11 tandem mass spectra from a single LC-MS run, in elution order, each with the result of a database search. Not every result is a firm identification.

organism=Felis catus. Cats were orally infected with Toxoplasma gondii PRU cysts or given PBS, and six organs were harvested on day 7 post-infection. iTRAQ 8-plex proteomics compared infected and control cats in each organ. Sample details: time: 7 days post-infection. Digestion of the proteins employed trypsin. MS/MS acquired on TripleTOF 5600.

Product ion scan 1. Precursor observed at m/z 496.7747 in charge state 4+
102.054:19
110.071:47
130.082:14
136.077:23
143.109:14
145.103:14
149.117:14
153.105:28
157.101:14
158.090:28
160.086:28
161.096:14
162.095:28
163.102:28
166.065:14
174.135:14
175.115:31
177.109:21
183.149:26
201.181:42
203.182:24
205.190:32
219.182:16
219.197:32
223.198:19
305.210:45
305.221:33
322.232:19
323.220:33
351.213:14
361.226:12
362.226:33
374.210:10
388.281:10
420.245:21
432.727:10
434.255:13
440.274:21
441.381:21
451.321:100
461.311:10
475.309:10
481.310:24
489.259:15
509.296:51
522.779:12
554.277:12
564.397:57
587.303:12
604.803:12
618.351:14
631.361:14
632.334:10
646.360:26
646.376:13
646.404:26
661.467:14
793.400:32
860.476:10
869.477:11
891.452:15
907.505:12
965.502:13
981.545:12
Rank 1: [iTRAQ8plex]-GFHM[Oxidation]VTNESPLK[iTRAQ8plex] (high, 99%)
What each peak is:
451.32 y1+
564.40 y2+
509.30 b2+
110.07 imm. H
305.21 intact tag
793.40 b4+
646.36 b3+
481.31 a2+
102.05 imm. E
661.47 y3+
554.28 b7++

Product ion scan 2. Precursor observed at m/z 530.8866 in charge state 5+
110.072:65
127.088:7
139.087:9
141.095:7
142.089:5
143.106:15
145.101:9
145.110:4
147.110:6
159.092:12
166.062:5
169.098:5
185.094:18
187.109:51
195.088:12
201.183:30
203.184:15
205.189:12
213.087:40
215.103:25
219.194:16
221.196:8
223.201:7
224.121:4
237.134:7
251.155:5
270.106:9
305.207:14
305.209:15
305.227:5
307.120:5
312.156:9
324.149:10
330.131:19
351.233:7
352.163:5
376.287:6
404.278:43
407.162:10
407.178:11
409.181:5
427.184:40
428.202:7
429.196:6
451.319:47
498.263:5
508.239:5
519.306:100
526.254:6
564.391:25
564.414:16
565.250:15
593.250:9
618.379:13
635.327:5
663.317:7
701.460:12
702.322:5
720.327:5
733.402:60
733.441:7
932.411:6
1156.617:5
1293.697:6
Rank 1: [iTRAQ8plex]-VDVDVPDVDVHGPDWHLK[iTRAQ8plex] (fairly high, 90%)
What each peak is:
519.31 b2+
110.07 imm. H
733.40 b4+
187.11 int(DV-CO)
451.32 y1+
404.28 b1+
213.09 int(PD)
427.18 int(DVPD)
215.10 int(DV)
330.13 int(DVD)
305.21 intact tag
618.38 b3+
701.46 y3+
195.09 int(HG)
159.09 imm. W
312.16 int(DVP)
270.11 int(GPD)
351.23 y3++
237.13 int(VH)
1293.70 y8+
429.20 int(DVDV)
376.29 a1+
409.18 int(DVHG)
352.16 int(DVH)

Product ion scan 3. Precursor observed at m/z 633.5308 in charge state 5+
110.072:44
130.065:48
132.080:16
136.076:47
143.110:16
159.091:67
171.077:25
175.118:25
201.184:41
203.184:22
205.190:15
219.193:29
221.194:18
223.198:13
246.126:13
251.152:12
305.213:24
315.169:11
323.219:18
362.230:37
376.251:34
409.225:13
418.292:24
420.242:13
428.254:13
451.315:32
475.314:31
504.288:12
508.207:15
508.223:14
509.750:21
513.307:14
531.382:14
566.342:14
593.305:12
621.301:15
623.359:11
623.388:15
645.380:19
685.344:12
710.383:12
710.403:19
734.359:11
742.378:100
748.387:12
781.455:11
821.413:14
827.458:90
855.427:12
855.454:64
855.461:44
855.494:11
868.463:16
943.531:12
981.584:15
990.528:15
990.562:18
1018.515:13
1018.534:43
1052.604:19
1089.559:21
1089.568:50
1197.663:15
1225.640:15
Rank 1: [iTRAQ8plex]-AHDGGIYAISWSPDGTHLLSASGDK[iTRAQ8plex] (high, 99%)
What each peak is:
742.38 b5+
159.09 imm. W
136.08 imm. Y
855.46 b6+
110.07 imm. H
1018.53 b7+
376.25 b1+
451.32 y1+
305.21 intact tag
1089.56 b8+
710.40 y4+
868.46 y6+
621.30 int(PDGTHL)
990.53 a7+
513.31 b2+
566.34 y2+
821.41 b13-H2O++
685.34 b4+
623.36 y3+

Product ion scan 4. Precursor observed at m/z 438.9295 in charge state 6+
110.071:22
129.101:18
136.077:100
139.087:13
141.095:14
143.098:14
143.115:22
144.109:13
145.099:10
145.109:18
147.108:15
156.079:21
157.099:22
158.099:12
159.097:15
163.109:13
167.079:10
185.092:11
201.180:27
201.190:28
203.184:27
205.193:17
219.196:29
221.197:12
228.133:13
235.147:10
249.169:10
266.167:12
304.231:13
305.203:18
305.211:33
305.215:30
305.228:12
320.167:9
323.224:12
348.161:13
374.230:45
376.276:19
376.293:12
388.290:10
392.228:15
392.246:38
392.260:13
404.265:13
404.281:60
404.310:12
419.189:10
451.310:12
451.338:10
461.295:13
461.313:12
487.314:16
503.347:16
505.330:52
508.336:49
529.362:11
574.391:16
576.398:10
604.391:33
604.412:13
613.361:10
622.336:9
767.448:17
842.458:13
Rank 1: [iTRAQ8plex]-SIVYLK[iTRAQ8plex]PSYAFGSVGK[iTRAQ8plex] (fairly high, 90%)
What each peak is:
136.08 imm. Y
505.33 b2+
508.34 y2+
392.25 b1+
305.21 intact tag
604.39 b3+
767.45 b4+
487.31 b2-H2O+
451.31 y1+
576.40 a3+
419.19 int(PSYA)

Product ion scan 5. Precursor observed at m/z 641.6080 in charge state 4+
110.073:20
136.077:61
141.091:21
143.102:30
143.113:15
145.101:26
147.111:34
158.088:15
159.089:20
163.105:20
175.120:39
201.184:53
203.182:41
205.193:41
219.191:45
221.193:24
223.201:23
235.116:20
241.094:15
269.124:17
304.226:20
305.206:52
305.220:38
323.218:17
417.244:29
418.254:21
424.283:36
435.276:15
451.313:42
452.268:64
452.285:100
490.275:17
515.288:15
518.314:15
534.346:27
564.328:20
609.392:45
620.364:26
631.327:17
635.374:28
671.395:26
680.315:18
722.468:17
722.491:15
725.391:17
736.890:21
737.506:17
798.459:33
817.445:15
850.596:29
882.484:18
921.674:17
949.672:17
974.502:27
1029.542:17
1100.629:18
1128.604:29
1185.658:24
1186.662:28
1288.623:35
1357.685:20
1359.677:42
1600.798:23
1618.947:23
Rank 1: [iTRAQ8plex]-GRDQGPNVC[Carbamidomethyl]ALQQILGTK[iTRAQ8plex] (high, 99%)
What each peak is:
609.39 y3+
451.31 y1+
1359.68 b10+
1288.62 b9+
1128.60 b8+
534.35 y2-H2O+
1600.80 b12+
736.89 b11++
722.47 y4+
1029.54 b7+

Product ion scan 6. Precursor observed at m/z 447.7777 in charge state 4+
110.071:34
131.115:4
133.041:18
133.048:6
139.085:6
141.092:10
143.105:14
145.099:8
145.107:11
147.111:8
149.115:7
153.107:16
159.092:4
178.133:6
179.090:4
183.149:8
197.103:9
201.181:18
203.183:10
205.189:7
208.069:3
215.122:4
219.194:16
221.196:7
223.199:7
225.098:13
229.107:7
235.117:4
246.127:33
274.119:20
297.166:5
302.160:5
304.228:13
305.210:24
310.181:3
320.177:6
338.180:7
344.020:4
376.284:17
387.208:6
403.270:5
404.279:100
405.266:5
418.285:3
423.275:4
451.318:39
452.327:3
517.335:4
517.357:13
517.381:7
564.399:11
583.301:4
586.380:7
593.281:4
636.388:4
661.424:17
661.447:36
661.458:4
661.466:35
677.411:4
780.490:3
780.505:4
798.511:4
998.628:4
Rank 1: [iTRAQ8plex]-VIC[Carbamidomethyl]ILSHPIK[iTRAQ8plex] (high, 99%)
What each peak is:
404.28 b1+
451.32 y1+
110.07 imm. H
305.21 intact tag
133.04 imm. C(cam)
376.28 a1+
517.36 b2+
564.40 y2+
338.18 int(LSH)
387.21 int(IC[Carbamidomethyl]I)
798.51 y4+
661.46 y3+
998.63 y6+
780.51 y4-H2O+

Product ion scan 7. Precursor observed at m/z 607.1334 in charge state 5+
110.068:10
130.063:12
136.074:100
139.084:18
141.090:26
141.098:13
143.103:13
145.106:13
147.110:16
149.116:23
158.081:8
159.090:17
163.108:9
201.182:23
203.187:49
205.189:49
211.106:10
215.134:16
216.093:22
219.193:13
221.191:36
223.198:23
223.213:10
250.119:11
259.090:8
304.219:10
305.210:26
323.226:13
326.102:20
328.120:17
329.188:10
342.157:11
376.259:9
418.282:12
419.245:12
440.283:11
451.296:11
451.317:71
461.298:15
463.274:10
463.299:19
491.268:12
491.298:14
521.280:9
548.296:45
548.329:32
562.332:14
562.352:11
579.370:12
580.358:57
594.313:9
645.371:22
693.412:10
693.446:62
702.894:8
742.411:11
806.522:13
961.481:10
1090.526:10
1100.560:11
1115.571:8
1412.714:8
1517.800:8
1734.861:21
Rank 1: [iTRAQ8plex]-WGPPK[iTRAQ8plex]DDGGSEITNYILEK[iTRAQ8plex] (high, 99%)
What each peak is:
136.07 imm. Y
451.32 y1+
693.45 y3+
580.36 y2+
305.21 intact tag
645.37 b3+
1734.86 b11+
463.30 a1+
159.09 imm. W
491.30 b1+
806.52 y4+
742.41 b4+
562.35 y2-H2O+
702.89 b7++

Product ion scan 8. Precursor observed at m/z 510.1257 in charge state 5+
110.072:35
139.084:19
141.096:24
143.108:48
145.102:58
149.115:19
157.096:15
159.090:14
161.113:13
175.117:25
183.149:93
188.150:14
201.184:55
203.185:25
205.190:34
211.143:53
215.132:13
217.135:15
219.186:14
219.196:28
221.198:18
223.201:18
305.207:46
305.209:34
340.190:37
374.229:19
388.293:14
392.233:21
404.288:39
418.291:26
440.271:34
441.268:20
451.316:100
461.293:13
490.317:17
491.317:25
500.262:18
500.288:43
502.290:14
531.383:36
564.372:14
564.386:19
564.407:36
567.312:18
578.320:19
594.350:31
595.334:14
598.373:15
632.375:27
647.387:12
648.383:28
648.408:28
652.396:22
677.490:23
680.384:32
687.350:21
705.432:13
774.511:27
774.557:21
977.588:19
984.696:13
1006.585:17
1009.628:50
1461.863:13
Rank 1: [iTRAQ8plex]-SQGK[iTRAQ8plex]PIELTPLPLLK[iTRAQ8plex] (fairly high, 90%)
What each peak is:
451.32 y1+
1009.63 b4+
564.41 y2+
677.49 y3+
502.29 b2-H2O+
1461.86 b8+

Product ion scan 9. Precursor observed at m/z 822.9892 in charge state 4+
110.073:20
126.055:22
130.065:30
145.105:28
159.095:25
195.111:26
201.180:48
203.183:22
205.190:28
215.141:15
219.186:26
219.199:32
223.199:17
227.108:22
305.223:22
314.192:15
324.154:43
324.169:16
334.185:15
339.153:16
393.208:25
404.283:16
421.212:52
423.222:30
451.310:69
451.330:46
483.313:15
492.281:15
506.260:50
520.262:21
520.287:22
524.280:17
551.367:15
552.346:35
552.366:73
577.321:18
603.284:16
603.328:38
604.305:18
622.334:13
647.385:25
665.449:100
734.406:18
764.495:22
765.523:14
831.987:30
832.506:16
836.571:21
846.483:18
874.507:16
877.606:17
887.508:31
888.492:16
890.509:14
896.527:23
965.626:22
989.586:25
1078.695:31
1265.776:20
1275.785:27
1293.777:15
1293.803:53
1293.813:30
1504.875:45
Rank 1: [iTRAQ8plex]-VK[iTRAQ8plex]EISQPNWTPPPEVTLVLTK[iTRAQ8plex] (high, 99%)
What each peak is:
665.45 y3+
552.37 y2+
451.31 y1+
1293.80 b6+
1504.88 b8+
324.15 int(PPE)
1078.70 b4+
887.51 b10-H2O++
423.22 int(PPEV)
1275.79 b6-H2O+
159.10 imm. W
989.59 y15-H2O++
896.53 b10++
965.63 b3+
836.57 b2+
877.61 y5+
404.28 b1+
483.31 b3++

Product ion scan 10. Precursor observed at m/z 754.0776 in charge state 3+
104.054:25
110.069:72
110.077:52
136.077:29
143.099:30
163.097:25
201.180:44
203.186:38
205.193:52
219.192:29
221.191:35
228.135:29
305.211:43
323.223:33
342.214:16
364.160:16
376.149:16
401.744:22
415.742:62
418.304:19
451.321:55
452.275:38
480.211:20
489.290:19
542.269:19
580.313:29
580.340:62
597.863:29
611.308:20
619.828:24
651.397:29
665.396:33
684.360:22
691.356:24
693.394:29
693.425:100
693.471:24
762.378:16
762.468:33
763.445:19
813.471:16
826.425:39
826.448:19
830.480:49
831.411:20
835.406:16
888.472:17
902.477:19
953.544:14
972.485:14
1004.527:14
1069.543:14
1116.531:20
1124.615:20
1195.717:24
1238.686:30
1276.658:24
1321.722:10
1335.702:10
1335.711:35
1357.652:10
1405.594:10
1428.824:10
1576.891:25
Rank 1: [iTRAQ8plex]-FAGLHFFNPVPMM[Oxidation]K[iTRAQ8plex] (low, 50%); else [iTRAQ8plex]-FAGLHFFNPVPM[Oxidation]MK[iTRAQ8plex] (low, 50%)
What each peak is, taking the likeliest candidate:
693.43 b4+
110.07 imm. H
415.74 b5++
580.34 b3+
451.32 y1+
830.48 b5+
305.21 intact tag
452.28 b1+
1335.71 b9+
665.40 y3-CH4SO+
1238.69 b8+
104.05 imm. M
619.83 b8++
1124.62 b7+
826.45 y4+

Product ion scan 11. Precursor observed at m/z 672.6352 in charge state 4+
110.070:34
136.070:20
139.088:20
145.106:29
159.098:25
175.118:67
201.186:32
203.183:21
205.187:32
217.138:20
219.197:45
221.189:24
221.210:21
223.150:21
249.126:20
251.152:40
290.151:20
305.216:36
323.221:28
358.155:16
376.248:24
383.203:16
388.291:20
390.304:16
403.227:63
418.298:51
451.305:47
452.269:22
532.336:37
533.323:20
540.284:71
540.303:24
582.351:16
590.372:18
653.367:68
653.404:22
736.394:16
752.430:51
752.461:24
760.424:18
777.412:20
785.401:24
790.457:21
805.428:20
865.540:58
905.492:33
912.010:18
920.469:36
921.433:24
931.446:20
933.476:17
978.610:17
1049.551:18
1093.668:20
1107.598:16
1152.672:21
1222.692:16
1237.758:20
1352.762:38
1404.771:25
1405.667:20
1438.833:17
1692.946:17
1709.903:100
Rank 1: [iTRAQ8plex]-LNSGEDK[iTRAQ8plex]IEDILVLHLDR (high, 99%)
What each peak is:
1709.90 b10+
540.28 y4+
653.37 y5+
175.12 y1+
403.23 y3+
865.54 y7+
418.30 b1+
752.43 y6+
251.15 int(LH)
1352.76 b7+
532.34 b2+
920.47 b6+
110.07 imm. H
790.46 int(EDK[iTRAQ8plex]I)
290.15 y2+
805.43 b5+
912.01 b11++
978.61 y8+
1222.69 y10+
390.30 a1+